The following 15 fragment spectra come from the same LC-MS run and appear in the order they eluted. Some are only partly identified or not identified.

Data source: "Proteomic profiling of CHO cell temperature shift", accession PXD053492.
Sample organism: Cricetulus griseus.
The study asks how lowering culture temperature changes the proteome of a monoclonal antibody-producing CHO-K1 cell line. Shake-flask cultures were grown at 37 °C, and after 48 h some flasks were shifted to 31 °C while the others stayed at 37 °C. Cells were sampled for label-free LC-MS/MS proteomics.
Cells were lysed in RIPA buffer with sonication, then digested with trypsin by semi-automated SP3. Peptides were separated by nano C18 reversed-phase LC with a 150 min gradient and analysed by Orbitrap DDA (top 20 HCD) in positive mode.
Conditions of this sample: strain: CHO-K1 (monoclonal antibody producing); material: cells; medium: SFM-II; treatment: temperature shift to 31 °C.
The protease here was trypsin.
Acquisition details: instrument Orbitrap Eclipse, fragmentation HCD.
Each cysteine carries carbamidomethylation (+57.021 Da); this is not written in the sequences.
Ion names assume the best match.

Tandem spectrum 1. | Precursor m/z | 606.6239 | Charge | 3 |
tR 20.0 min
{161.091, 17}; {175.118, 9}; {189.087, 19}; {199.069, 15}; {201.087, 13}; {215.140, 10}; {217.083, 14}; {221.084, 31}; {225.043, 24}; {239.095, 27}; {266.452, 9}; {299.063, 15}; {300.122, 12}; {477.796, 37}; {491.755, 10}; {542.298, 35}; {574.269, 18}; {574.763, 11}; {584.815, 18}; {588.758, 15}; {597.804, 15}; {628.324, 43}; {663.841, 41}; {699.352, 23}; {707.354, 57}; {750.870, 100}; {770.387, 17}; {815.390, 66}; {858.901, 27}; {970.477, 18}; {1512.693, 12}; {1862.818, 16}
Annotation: y16^2 = 750.870, y17^2 = 815.390, y15^2 = 707.354, y13^2 = 628.324, y14^2 = 663.841, y18^2 = 858.901, b2 = 189.087, y12^2 = 584.815, a2 = 161.091, SE-H2O internal = 199.069, SE internal = 217.083, AE internal = 201.087, b3-H2O = 300.122
Suggested sequence: TSESSASSRPQAEAGPGAK
Chance of being right: 90%
Alternative assignments: nothing close
Mods: none
Calculated mass: 1816.8551 Da

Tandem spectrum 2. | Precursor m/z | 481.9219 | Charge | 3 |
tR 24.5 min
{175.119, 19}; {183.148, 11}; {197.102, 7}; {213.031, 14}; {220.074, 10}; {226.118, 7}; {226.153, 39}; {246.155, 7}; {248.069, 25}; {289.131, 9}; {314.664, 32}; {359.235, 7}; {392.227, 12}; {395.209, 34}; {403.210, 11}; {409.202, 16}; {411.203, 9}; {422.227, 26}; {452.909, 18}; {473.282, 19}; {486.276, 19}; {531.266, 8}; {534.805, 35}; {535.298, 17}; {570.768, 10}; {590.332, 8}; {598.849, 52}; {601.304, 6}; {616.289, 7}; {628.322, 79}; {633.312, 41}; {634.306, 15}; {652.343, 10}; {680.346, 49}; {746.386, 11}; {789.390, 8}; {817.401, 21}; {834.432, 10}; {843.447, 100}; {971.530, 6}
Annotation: y7 = 843.447, y10^2 = 598.849, b6-H2O = 680.346, y5 = 633.312, KP internal = 226.153, y9^2 = 534.805, y7^2 = 422.227, b2 = 248.069, y8^2 = 486.276, y1 = 175.119, y4 = 473.282, y11^3 = 452.909, y6 = 746.386, a2 = 220.074, CK internal = 289.131, y10-NH3^2 = 590.332, y3 = 359.235, y5-NH3 = 616.289, y2 = 246.155, b5 = 601.304, y8 = 971.530
Suggested sequence: SCKPKPICNLAR
Chance of being right: 99%
Alternative assignments: nothing close
Mods: only the fixed ones
Calculated mass: 1442.7486 Da
Probably co-isolated: GRPGPSAGHPQMPR [z=3] - y3 = 403.210, y4 = 531.266, y5 = 628.322, b9 = 817.401

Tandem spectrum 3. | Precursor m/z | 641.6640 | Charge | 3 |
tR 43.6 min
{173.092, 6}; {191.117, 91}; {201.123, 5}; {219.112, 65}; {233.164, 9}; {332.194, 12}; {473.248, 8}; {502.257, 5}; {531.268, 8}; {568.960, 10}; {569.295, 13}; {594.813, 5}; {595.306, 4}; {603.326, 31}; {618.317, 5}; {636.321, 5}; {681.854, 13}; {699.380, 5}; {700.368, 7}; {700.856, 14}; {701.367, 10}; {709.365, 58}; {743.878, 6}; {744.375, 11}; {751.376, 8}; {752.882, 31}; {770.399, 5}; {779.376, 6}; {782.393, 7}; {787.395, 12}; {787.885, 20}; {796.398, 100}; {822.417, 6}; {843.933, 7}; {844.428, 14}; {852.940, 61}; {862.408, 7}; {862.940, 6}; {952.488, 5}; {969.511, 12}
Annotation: y15^2 = 796.398, a2 = 191.117, b2 = 219.112, y16^2 = 852.940, y13^2 = 709.365, y11^2 = 603.326, y14^2 = 752.882, y15-NH3^2 = 787.885, y13-NH3^2 = 700.856, y16-NH3^2 = 844.428, y16^3 M+1 = 569.295, y9 = 969.511, y15-H2O^2 = 787.395, b3 = 332.194, y14-NH3^2 = 744.375, y16^3 = 568.960, y15^3 = 531.268, y16-H2O^2 = 843.933, y14-H2O^2 = 743.878, y11-NH3^2 = 594.813, LS internal = 201.123, y7 = 699.380, y9-NH3 = 952.488
Suggested sequence: AFLSSPDHVNRPINGNGK
Chance of being right: 90%
Alternative assignments: nothing close
Mods: none
Calculated mass: 1921.9759 Da

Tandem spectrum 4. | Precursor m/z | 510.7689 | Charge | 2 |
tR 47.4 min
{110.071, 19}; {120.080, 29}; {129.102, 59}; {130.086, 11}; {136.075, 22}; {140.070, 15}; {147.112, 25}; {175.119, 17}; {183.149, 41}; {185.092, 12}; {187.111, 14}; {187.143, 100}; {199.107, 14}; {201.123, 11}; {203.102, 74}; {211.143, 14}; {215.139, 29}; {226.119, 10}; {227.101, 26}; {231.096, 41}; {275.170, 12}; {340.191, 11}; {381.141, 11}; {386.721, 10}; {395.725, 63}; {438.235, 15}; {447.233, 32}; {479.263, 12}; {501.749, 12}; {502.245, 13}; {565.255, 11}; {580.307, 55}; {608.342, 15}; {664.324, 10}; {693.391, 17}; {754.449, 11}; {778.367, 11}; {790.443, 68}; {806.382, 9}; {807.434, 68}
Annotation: a2 = 203.102, y7 = 790.443, y7^2 = 395.725, y1-H2O = 129.102, y5 = 580.307, b2 = 231.096, imm F = 120.080, y1 = 147.112, y6 = 693.391, y2 = 275.170, y4 = 479.263, y1-NH3 = 130.086, y7-H2O^2 = 386.721
Suggested sequence: TEPITGFQK
Chance of being right: 99%
Alternative assignments: nothing close
Mods: none
Calculated mass: 1019.5288 Da

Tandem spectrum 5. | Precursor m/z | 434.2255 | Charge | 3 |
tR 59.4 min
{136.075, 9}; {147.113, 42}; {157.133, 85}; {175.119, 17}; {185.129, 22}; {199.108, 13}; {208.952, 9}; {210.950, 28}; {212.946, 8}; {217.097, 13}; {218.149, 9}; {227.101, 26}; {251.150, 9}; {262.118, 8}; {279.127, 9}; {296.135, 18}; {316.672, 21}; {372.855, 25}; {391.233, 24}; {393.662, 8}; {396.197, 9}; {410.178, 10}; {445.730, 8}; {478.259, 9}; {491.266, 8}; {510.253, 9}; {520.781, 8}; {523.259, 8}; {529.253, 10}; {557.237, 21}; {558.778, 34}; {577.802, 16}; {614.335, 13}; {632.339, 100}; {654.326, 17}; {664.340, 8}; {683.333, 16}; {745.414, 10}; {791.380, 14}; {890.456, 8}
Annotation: a2 = 157.133, y1 = 147.113, y9^2 = 558.778, y9^3 = 372.855, b2 = 185.129, y5 = 654.326, y6 = 791.380, y2 = 218.149, imm Y = 136.075, y8^2 = 510.253, y6^2 = 396.197, y7 = 890.456, y4 = 491.266, y7^2 = 445.730
Suggested sequence: ALPEVHYCLAK
Chance of being right: 99%
Alternative assignments: nothing close
Mods: only the fixed ones
Calculated mass: 1299.6645 Da

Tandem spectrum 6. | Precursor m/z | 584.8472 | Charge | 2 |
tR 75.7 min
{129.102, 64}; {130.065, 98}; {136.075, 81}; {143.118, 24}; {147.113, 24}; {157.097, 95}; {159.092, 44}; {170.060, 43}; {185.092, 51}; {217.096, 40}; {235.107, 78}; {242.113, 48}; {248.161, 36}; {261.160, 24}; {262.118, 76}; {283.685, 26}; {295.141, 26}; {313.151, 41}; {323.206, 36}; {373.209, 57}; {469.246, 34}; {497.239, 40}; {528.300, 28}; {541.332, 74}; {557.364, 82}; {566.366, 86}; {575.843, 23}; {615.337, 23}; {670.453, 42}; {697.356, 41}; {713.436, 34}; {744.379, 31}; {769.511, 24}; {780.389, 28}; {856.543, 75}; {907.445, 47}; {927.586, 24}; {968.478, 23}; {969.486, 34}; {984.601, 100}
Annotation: y10 = 984.601, a2 = 157.097, y5 = 557.364, y8 = 856.543, y11^2 = 541.332, y1-H2O = 129.102, b2 = 185.092, b3 = 242.113, y6 = 670.453, b4 = 313.151, y2 = 248.161, b4-H2O = 295.141, y7 = 769.511, y9 = 927.586, y1 = 147.113, parent-H2O^2 = 575.843
Suggested sequence: SPGASVLPVLTK
Chance of being right: 99%
Alternative assignments: nothing close
Mods: none
Calculated mass: 1167.6863 Da

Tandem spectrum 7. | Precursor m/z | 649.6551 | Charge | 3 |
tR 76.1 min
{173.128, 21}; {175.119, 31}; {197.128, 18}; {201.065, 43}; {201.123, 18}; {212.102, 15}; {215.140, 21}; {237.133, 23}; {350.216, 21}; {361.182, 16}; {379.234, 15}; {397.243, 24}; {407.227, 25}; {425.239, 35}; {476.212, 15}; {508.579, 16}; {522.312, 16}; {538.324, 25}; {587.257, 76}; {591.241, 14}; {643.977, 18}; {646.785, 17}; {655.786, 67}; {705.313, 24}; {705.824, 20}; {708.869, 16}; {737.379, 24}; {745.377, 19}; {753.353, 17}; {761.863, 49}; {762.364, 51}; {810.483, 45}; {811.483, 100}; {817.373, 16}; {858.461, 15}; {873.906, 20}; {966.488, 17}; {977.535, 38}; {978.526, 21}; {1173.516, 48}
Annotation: y10^2 = 587.257, y11^2 = 655.786, y13^2 M+1 = 762.364, y13^2 = 761.863, y10 = 1173.516, b4 = 425.239, y1 = 175.119, b4-H2O = 407.227, b5 = 538.324, a4 = 397.243, y12^2 = 705.313, VH internal = 237.133, LVH internal = 350.216, LS-CO internal = 173.128, LS internal = 201.123, parent-NH3^3 = 643.977, a2 = 197.128, y11-H2O^2 = 646.785, y13-NH3^2 = 753.353, y3 = 361.182, y4 = 476.212, y5 = 591.241
Suggested sequence: (pyro)-QLSILVHPDKNQDDADR
Chance of being right: 99%
Alternative assignments: nothing close
Mods: cyclisation to pyroglutamate on the N-terminus
Calculated mass: 1945.9494 Da

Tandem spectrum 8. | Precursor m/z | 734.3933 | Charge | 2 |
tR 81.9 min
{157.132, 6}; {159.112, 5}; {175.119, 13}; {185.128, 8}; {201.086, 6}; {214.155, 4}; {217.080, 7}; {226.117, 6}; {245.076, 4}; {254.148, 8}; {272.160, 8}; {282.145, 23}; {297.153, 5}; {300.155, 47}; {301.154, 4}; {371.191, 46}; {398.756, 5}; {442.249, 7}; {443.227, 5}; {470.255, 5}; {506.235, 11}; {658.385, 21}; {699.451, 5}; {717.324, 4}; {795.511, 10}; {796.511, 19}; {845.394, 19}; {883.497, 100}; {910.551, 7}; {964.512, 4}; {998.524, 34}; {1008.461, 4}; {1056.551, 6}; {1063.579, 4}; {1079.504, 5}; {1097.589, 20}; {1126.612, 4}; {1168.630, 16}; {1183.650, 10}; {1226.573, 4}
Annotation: y8 = 883.497, b3 = 300.155, b4 = 371.191, y9 = 998.524, b3-H2O = 282.145, y6 = 658.385, y10 = 1097.589, y11 = 1168.630, y1 = 175.119, a3 = 272.160, y8^2 = 442.249, PQ internal = 226.117, b2 = 201.086, b5 = 470.255
Suggested sequence: (ac)-ASVAVDPQPSVVTR
Chance of being right: 99%
Alternative assignments: nothing close
Mods: acetylation on the N-terminus
Calculated mass: 1466.7729 Da

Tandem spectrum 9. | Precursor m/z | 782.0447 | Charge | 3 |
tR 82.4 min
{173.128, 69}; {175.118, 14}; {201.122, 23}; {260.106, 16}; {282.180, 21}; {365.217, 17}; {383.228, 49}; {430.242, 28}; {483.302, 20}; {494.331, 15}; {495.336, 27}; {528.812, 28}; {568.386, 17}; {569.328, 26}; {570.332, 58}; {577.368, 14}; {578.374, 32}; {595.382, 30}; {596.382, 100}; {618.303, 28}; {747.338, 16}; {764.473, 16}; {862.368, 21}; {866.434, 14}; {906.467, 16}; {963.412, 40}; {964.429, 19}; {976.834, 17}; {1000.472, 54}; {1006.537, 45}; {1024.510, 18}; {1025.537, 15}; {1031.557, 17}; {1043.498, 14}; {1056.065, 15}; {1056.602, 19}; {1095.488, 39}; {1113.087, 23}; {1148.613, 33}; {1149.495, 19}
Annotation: y9 = 963.412, y6 = 618.303, y4 = 430.242, y8 = 862.368, y10 = 1149.495, y7 = 747.338, y1 = 175.118
Suggested sequence: LLQNQIQQQTWTDEGMPSAR
Chance of being right: 90%
Alternative assignments: nothing close
Mods: none
Calculated mass: 2343.1277 Da

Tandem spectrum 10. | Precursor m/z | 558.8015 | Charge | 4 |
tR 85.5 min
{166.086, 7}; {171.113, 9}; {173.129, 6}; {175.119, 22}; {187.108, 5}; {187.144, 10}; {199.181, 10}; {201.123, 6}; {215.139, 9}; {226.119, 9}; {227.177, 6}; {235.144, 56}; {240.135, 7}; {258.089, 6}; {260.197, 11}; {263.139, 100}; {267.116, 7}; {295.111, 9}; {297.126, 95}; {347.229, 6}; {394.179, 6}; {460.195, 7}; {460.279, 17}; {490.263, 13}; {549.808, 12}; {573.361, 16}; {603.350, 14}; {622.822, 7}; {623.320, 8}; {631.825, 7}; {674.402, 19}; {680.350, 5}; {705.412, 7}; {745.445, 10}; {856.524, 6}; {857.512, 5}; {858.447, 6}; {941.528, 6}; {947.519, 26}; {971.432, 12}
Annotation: y6 = 674.402, y4 = 460.279, y5 = 573.361, y2 = 260.197, y7 = 745.445, b10-H2O^2 M+1 = 623.320, b10^2 = 631.825, b2-H2O = 240.135, b10-H2O^2 = 622.822, b11^2 = 680.350
Suggested sequence: EKLCFLDKVEPQATIAEIK
Chance of being right: 90%
Alternative assignments: nothing close
Mods: only the fixed ones
Calculated mass: 2231.1872 Da

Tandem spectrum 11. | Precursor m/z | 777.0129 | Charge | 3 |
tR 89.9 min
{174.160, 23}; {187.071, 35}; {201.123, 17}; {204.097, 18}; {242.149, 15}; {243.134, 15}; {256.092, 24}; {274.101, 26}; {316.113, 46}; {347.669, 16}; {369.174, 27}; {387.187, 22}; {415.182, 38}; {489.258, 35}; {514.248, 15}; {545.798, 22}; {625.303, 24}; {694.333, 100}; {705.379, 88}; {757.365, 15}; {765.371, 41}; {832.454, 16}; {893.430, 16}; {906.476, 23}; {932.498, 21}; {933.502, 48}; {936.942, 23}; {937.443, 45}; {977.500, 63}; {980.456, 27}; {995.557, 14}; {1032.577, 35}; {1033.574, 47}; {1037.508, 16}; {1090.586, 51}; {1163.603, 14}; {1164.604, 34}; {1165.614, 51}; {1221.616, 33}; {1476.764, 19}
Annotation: y5 = 694.333, b3 = 316.113, y6 = 765.371, b4 = 415.182, b2 = 187.071, y8 = 980.456, a4 = 387.187, y7 = 893.430, y5^2 = 347.669, b5 = 514.248
Suggested sequence: DAEVVLCGGTESMSQAPYCVR
Chance of being right: 90%
Alternative assignments: nothing close
Mods: only the fixed ones
Calculated mass: 2328.0185 Da

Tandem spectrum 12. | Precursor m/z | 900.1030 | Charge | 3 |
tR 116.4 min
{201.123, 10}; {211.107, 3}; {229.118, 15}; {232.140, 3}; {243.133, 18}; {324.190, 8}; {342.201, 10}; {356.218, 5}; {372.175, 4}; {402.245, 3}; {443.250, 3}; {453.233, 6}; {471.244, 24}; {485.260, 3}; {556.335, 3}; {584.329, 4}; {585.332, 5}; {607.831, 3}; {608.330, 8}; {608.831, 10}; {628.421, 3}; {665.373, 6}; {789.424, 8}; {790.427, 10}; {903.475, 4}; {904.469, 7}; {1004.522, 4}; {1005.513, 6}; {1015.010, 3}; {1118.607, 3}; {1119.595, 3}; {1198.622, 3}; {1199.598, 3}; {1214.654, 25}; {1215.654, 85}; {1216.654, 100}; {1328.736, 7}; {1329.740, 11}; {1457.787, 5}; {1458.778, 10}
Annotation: b2 = 201.123, y4 = 402.245, y6 = 628.421, y2 = 232.140
Suggested sequence: VTAQSTNSEETM(ox)QGEFNTVLLAVGR
Chance of being right: 60%
Alternative assignments: nothing close
Probably co-isolated: EVIELPLTNPELFQR [z=2] - b2 = 229.118, b3 = 342.201, b4 = 471.244, b5 = 584.329, y6 = 789.424, y7 = 903.475, y8 = 1004.522, y10 = 1214.654

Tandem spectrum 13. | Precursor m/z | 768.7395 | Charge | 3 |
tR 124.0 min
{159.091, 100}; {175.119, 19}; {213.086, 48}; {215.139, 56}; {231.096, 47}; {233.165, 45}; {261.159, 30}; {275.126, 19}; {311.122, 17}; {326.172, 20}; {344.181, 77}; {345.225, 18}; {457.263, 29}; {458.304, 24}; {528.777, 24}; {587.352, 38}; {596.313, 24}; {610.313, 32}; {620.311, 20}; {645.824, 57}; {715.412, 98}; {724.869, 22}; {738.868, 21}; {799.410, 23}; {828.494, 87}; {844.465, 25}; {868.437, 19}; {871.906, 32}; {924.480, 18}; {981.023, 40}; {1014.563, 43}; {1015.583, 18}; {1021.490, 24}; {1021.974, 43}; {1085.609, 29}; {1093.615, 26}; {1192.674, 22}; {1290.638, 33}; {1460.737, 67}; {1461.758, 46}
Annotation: imm W = 159.091, y6 = 715.412, y7 = 828.494, b3 = 344.181, y12 = 1460.737, b11^2 = 645.824, TL internal = 215.139, b2-H2O = 213.086, b2 = 231.096, y8 = 1014.563, y16^2 = 981.023, y5 = 587.352, b11 = 1290.638, b10^2 = 610.313, b4 = 457.263, y9 = 1085.609, b7 = 844.465, b9^2 = 528.777, y4 = 458.304, y13^2 = 799.410, b12^2 = 738.868, b3-H2O = 326.172, HH internal = 275.126, y1 = 175.119, y3 = 345.225, y15^2 = 924.480
Suggested sequence: (ac)-STLLIHHPDYAWLQELGLR
Chance of being right: 99%
Alternative assignments: nothing close
Mods: acetylation on the N-terminus
Calculated mass: 2303.2063 Da

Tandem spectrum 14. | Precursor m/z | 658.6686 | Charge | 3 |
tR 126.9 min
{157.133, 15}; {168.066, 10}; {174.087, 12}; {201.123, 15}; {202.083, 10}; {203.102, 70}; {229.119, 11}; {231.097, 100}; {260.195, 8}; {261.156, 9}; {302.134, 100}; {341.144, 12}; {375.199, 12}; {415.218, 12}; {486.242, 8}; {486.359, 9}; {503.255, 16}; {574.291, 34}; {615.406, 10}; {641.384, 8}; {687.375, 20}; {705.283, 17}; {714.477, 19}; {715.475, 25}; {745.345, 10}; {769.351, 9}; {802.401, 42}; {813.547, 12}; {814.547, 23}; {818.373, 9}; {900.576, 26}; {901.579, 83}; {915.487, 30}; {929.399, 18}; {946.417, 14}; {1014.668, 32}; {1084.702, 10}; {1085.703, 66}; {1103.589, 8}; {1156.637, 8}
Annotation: y7 = 802.401, y5 = 574.291, y8 = 915.487, y6 = 687.375, b9-NH3 = 929.399, b6 = 705.283, y4 = 503.255, b9 = 946.417, a2 = 174.087, y3 = 375.199, PEN internal = 341.144, b2 = 202.083, y2 = 261.156, b7 = 818.373, y11 = 1156.637
Suggested sequence: NSPENYLAGLLDLAQNNK
Chance of being right: 99%
Alternative assignments: nothing close
Mods: none
Calculated mass: 1972.9854 Da
Probably co-isolated: TEALSVVELLLK [z=2] - b2 = 231.097, y2 = 260.195, b3 = 302.134, b4 = 415.218, y5 = 615.406, y6 = 714.477, y7 = 813.547, y8 = 900.576, y10 = 1084.702

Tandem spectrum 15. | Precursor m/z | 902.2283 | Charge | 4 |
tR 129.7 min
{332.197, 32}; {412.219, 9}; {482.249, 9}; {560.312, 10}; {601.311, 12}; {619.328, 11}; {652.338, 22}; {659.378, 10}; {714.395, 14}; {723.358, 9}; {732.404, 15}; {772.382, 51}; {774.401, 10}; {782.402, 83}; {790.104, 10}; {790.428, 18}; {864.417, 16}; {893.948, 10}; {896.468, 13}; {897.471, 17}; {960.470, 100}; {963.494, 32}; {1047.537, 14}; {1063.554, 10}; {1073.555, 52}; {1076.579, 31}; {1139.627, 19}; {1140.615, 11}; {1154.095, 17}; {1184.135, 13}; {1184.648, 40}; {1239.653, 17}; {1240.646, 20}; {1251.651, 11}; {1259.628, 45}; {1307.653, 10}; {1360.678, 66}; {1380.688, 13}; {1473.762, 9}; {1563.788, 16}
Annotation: b9 = 963.494, b10 = 1076.579, b6 = 652.338, b11 M+1 = 1240.646, y10 = 1139.627, b11 = 1239.653, b8 = 864.417, y22^2 = 1184.135, b9^2 = 482.249
Suggested sequence: TLSHVNPDVLYPSLNIASFDLAVPDKIDDLVPK
Chance of being right: 60%
Alternative assignments: nothing close
Probably co-isolated: FALITWIGEDVSGLQR [z=2] - b3 = 332.197, y5 = 560.312, y6 = 659.378, b6 = 732.404, y9 = 960.470, y10 = 1073.555, y11 = 1259.628, y12 = 1360.678, y13 = 1473.762